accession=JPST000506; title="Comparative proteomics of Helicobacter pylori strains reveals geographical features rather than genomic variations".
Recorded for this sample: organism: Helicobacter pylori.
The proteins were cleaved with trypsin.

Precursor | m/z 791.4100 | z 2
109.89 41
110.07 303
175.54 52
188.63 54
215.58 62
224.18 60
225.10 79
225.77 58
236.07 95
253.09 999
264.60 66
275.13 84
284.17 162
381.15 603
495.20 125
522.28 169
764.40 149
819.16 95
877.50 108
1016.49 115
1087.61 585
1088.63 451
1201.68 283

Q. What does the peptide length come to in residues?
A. 13 residues long.

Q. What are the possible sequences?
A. DHQNPLILETHHK
ID confidence: 99%

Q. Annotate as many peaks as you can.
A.
- 110.07: immonium H
- 225.10: a(2)
- 253.09: b(2)
- 275.13: internal-HH
- 284.17: y(2)
- 381.15: b(3)
- 495.20: b(4)
- 522.28: y(4)
- 764.40: y(6)
- 877.50: y(7)
- 1201.68: y(10)

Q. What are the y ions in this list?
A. y2, y4, y6, y7 and y10.